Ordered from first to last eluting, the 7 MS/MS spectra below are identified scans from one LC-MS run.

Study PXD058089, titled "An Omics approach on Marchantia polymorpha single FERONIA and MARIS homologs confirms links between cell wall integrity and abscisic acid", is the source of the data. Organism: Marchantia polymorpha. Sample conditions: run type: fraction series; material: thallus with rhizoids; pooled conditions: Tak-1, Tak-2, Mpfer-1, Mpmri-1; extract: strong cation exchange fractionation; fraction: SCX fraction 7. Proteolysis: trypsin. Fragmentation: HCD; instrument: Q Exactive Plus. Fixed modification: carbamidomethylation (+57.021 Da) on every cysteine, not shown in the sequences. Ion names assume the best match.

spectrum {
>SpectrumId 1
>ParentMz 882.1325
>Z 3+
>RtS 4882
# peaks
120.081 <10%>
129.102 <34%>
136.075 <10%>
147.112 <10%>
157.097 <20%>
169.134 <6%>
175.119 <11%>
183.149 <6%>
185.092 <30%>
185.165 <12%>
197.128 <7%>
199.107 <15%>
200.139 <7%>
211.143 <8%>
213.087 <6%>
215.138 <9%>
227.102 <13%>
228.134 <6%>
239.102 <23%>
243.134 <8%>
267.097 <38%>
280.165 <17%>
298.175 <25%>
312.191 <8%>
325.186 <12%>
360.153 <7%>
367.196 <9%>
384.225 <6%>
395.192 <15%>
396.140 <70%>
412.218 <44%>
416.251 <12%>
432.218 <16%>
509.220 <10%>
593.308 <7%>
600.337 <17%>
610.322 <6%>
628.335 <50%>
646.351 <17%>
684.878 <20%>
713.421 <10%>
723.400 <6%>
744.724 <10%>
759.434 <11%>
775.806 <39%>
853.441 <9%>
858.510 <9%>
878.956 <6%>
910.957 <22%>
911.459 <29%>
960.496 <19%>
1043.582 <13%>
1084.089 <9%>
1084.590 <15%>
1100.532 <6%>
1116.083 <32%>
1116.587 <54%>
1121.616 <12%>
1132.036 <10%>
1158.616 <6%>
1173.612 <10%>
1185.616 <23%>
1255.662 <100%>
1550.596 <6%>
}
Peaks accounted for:
ion	m/z
y_1 +K	147.112
y_4 +PTA	416.251
y_6 +PS	600.337
y_7 +L	713.421
y_11	1185.616
y_11^2	593.308
y_16^2	853.441
y_17^2 +N(deam)	910.957
y_18^2 +V	960.496
y_21^2 +PTL	1116.083
b_2 +SP	185.092
b_3 +L	298.175
b_4 +N	412.218
b_6 +PT	610.322
b_7 +L	723.400
y_1-H2O	129.102
y_2-H2O	200.139
y_11-CH4SO	1121.616
y_17-CH4SO^2	878.956
y_21-CH4SO^2	1084.089
b_3-H2O	280.165
b_4-NH3	395.192
a_2	157.097
a_4	384.225
internal PTL	312.191
internal PLN	325.186
Y immonium	136.075
y_17^2 M+1	911.459
y_21-CH4SO^2 M+1	1084.590
y_21^2 M+1	1116.587
Candidates: {"SPLNPTLVN(deam)GYTAKPLM(ox)DLPSPTAK via the M+2 peak": "90%"}
Theoretical neutral mass: 2641.3673 Da
Order not fixed by the main ion series: S1-P2, P5-T6, G10-K14, P15-D18, P20-S21, P22-A24

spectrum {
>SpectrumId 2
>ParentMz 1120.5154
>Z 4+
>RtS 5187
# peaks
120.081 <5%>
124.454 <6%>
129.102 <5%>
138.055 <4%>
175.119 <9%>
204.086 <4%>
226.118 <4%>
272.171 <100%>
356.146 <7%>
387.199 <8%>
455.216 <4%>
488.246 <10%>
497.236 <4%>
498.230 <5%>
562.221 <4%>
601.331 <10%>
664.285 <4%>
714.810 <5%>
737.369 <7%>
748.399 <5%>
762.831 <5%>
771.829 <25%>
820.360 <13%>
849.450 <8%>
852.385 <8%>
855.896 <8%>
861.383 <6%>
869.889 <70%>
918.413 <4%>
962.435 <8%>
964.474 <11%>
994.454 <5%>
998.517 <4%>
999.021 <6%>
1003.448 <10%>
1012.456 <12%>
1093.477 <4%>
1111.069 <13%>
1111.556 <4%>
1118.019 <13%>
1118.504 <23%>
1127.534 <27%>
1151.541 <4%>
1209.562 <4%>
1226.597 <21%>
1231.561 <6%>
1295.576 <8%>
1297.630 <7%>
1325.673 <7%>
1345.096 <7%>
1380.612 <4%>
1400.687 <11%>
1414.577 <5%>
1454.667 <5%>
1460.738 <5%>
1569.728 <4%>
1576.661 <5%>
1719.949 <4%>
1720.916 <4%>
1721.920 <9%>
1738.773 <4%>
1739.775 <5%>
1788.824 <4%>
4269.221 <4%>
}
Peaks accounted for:
ion	m/z
y_1 +R	175.119
y_2 +P	272.171
y_3 +D	387.199
y_4 +T	488.246
y_5 +L	601.331
y_6 +F	748.399
y_7 +T	849.450
y_8 +D	964.474
y_9 +Y	1127.534
y_10 +V	1226.597
y_11 +V	1325.673
y_13 +DE	1569.728
y_32^3	1231.561
b_4	498.230
b_11^2	664.285
b_12^2 +T	714.810
b_13^2 +N	771.829
b_14^2 +P	820.360
b_15 +V	1738.773
b_15^2	869.889
b_16^2 +P	918.413
b_18^2 +ST	1012.456
b_20^2 +PN	1118.019
b_23^2 +PEE	1295.576
b_24^2 +V	1345.096
b_25^2 +A	1380.612
y_10-NH3	1209.562
b_13-H2O^2	762.831
b_15-NH3^2	861.383
b_18-H2O^2	1003.448
internal PEE	356.146
internal PEEV	455.216
internal PSTPN	497.236
F immonium	120.081
b_15 M+1	1739.775
Candidates: {"RPEDSQAYEHNTNPVPSTPNPEEVAM(ox)DEVVYDTFLTDPR via the M+3 peak": "98%"}
Theoretical neutral mass: 4475.0136 Da
Order not fixed by the main ion series: R1-D4, S5-A7, Y8-N11, S17-T18, P19-N20, P21-E23, D27-E28

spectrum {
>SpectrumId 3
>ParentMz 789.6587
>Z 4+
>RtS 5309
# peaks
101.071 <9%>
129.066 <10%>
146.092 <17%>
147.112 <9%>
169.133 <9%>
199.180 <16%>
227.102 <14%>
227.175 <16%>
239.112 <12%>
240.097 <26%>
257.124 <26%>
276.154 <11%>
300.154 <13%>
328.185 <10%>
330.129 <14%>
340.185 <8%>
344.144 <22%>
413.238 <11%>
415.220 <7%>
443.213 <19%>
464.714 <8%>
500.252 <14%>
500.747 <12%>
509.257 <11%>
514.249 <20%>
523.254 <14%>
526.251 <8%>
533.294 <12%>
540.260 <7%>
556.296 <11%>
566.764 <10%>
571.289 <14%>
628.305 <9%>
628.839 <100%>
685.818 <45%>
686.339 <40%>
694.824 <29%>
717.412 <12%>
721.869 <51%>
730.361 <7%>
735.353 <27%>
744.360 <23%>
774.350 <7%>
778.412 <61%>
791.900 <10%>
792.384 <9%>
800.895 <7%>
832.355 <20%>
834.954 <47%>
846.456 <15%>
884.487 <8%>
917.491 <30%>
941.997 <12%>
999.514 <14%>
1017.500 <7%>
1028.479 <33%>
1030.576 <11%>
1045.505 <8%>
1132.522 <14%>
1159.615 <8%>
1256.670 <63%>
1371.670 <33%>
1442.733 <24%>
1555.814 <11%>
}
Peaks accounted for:
ion	m/z
y_1 +K	147.112
y_2 +E	276.154
y_4 +KE	533.294
y_6 +AI	717.412
y_7 +E	846.456
y_8 +A	917.491
y_9 +I	1030.576
y_10 +E	1159.615
y_11 +P	1256.670
y_11^2	628.839
y_13 +AD	1442.733
y_13^2	721.869
y_14 +L	1555.814
y_14^2	778.412
y_15^2 +I	834.954
y_16^2 +V	884.487
y_17^2 +D	941.997
y_18^2 +D	999.514
b_2 +QQ	257.124
b_10	1045.505
b_10^2	523.254
b_13^2 +LDD	694.824
b_14^2 +V	744.360
b_15^2 +I	800.895
y_7-NH3^2	415.220
b_2-H2O	239.112
b_2-NH3	240.097
b_7-H2O	774.350
b_8-NH3	832.355
b_9-H2O^2	464.714
b_10-NH3	1028.479
b_10-H2O^2	514.249
b_11-NH3^2	571.289
b_12-H2O^2	628.305
b_13-H2O^2	685.818
b_14-H2O^2	735.353
b_15-H2O^2	791.900
b_15-NH3^2	792.384
a_1	101.071
internal IL-CO	199.180
internal PE	227.102
internal IL	227.175
internal LAD	300.154
internal VLD	328.185
internal DDV	330.129
internal PEI	340.185
internal LDD	344.144
internal ILAD	413.238
internal VLDD	443.213
Candidates: {"QQPVHSN(deam)GPVLDDVILADPEIAEAIKEEK": "90%"}
Theoretical neutral mass: 3154.6034 Da
Protein: glutamate synthase (ferredoxin) (AXG93_3217s1470, A0A176VWF3)
Order not fixed by the main ion series: P3-V10, A17-D18, A24-I25, K26-E27

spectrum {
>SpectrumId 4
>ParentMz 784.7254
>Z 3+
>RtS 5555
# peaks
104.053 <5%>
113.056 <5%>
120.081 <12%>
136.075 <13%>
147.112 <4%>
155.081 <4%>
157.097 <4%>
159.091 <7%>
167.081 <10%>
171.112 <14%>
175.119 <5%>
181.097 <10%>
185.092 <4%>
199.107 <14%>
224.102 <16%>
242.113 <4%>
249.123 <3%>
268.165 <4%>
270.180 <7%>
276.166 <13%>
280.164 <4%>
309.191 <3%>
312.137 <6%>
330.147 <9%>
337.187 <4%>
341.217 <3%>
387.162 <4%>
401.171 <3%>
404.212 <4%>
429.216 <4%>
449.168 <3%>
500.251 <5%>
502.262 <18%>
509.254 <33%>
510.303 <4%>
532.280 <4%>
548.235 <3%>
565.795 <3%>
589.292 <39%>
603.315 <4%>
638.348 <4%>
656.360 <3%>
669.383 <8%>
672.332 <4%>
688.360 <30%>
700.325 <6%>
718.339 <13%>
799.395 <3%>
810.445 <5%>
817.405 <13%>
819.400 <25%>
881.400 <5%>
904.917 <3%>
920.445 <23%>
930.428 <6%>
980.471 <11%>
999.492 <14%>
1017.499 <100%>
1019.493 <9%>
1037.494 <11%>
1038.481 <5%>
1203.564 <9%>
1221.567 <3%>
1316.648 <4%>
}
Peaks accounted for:
ion	m/z
y_1 +R	175.119
y_2 +T	276.166
y_4 +PE	502.262
y_5 +S	589.292
y_6 +V	688.360
y_7 +M	819.400
y_8 +T	920.445
y_9 +P	1017.499
y_9^2	509.254
y_10^2 +L	565.795
b_2 +VG	157.097
b_3 +I	270.180
b_5 +FD	532.280
b_6 +A	603.315
b_7 +D	718.339
b_8 +V	817.405
b_9 +Y	980.471
b_10 +G	1037.494
b_12 +PS	1221.567
y_9-H2O	999.492
y_9-H2O^2	500.251
b_7-H2O	700.325
b_8-H2O	799.395
b_12-H2O	1203.564
b_13-H2O	1316.648
internal GP	155.081
internal PS-H2O	167.081
internal GI	171.112
internal PT-H2O	181.097
internal PS	185.092
internal PT	199.107
internal GPS-H2O	224.102
internal GPS	242.113
internal PTM-H2O	312.137
internal PTM	330.147
internal PTMV	429.216
internal FDAD	449.168
M immonium	104.053
F immonium	120.081
Y immonium	136.075
Candidates: {"VGIFDADVYGPSLPTMVSPETR via the M+1 peak": "99%"}
Theoretical neutral mass: 2350.1515 Da
Order not fixed by the main ion series: V1-G2, F4-D5, P11-S12, P19-E20

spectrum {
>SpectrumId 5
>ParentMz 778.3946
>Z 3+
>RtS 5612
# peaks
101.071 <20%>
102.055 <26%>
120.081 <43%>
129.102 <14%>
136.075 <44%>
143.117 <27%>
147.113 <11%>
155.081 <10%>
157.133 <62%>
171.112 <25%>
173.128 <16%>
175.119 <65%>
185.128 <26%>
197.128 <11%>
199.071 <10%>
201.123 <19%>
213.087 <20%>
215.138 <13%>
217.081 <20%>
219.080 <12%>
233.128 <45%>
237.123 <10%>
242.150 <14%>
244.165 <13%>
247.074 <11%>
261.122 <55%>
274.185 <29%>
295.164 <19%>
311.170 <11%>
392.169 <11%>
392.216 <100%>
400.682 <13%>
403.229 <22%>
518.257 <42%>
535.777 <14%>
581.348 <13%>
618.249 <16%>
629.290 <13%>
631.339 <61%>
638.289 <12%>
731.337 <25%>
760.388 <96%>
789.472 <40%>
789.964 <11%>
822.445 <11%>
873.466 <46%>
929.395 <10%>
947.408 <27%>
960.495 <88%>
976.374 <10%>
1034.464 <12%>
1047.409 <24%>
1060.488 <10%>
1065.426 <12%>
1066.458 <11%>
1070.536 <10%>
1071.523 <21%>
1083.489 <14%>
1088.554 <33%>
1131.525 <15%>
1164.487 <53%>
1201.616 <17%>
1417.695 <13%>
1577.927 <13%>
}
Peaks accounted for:
ion	m/z
y_1 +R	175.119
y_2 +V	274.185
y_3 +E	403.229
y_4 +D	518.257
y_5 +I	631.339
y_6 +E	760.388
y_7 +L	873.466
y_8 +S	960.495
y_9 +Q	1088.554
b_2 +AL	185.128
b_11	1131.525
y_9-H2O	1070.536
y_9-NH3	1071.523
y_9-H2O^2	535.777
a_2	157.133
internal LS-CO	173.128
internal SE-H2O	199.071
internal LS	201.123
internal PD	213.087
internal SE	217.081
internal LQ	242.150
internal PDSFGN	618.249
Q immonium	101.071
E immonium	102.055
F immonium	120.081
Candidates: {"ALPDSFGNLSELQSLEIDEVR via the M+1 peak": "99%"}
Theoretical neutral mass: 2331.1594 Da
Protein: Disease resistance R13L4/SHOC-2-like LRR domain-containing protein (MARPO_0107s0022, A0A2R6WD38)
Order not fixed by the main ion series: A1-L2, P3-E11

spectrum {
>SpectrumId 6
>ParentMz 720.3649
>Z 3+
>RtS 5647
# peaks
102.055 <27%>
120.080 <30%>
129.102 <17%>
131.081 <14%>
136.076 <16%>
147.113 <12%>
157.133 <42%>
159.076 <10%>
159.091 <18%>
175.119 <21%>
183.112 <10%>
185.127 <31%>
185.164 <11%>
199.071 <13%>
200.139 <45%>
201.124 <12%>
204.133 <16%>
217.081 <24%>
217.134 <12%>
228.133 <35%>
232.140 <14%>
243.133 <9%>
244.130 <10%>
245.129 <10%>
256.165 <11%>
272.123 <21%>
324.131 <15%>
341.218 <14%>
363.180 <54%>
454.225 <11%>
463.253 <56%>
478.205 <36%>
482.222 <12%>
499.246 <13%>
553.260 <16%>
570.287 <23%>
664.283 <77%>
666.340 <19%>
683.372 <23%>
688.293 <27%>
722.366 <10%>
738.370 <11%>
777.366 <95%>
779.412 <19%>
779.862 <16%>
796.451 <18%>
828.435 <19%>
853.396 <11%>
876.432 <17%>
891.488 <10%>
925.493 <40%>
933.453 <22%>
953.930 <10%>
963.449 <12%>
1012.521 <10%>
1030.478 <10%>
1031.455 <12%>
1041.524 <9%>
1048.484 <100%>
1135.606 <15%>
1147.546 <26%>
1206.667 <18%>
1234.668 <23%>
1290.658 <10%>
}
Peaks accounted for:
ion	m/z
y_1 +R	175.119
y_2 +G	232.140
y_3 +M	363.180
y_4 +D	478.205
y_5 +W	664.283
y_6 +L	777.366
y_7 +V	876.432
y_8 +G	933.453
y_9 +N(deam)	1048.484
y_10 +V	1147.546
b_2 +AL	185.127
b_3 +A	256.165
b_5 +EN	499.246
b_6 +A	570.287
b_7 +L	683.372
b_8 +I	796.451
b_10 +SE	1012.521
y_5-NH3^2	324.131
y_9-H2O	1030.478
y_9-NH3	1031.455
b_5-NH3	482.222
b_6-NH3	553.260
b_7-NH3	666.340
b_8-NH3	779.412
a_2	157.133
internal IS-H2O	183.112
internal SE-H2O	199.071
internal IS	201.124
internal SE	217.081
internal VN(deam)G	272.123
E immonium	102.055
W immonium	159.091
Candidates: {"ALAENALISEVN(deam)GVLWDMGR": "90%"}
Theoretical neutral mass: 2158.0729 Da
Order not fixed by the main ion series: A1-L2, E4-N5, S9-E10

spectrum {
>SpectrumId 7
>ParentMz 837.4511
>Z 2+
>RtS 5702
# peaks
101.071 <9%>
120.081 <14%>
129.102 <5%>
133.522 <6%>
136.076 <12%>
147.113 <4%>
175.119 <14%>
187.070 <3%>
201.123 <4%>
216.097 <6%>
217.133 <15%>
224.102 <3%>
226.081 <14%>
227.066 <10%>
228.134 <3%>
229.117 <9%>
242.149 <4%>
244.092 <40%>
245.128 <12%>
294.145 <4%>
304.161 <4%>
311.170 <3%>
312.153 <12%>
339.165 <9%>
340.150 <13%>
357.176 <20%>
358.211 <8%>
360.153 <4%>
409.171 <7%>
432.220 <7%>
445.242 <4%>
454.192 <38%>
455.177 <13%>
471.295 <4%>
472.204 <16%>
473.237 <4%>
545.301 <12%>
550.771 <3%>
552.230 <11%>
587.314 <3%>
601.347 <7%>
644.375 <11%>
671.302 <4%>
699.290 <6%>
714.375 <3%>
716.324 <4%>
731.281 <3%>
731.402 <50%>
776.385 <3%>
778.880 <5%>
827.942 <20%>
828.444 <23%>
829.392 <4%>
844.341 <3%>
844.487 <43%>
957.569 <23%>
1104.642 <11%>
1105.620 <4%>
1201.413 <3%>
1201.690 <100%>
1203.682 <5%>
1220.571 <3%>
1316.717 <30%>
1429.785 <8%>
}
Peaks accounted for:
ion	m/z
y_1 +R	175.119
y_2 +E	304.161
y_3 +Q	432.220
y_4 +L	545.301
y_5 +V	644.375
y_6 +S	731.402
y_7 +L	844.487
y_8 +L	957.569
y_9 +F	1104.642
y_10 +P	1201.690
y_10^2	601.347
y_11 +D	1316.717
b_2 +QD	244.092
b_3 +I	357.176
b_4 +D	472.204
b_6 +PF	716.324
y_6-NH3	714.375
b_2-H2O	226.081
b_2-NH3	227.066
b_3-H2O	339.165
b_3-NH3	340.150
b_4-H2O	454.192
b_4-NH3	455.177
b_5-NH3	552.230
b_6-NH3	699.290
a_1	101.071
a_2	216.097
precursor-H2O^2	827.942
internal LS	201.123
internal PF-CO	217.133
internal DI	229.117
internal LQ	242.149
internal PF	245.128
internal PFL	358.211
internal DPF	360.153
internal PFLL	471.295
internal IDPF	473.237
F immonium	120.081
precursor-H2O^2 M+1	828.444
Candidates: {"QDIDPFLLSVLQER via the M+1 peak": "99%"}
Theoretical neutral mass: 1671.8832 Da
Order not fixed by the main ion series: Q1-D2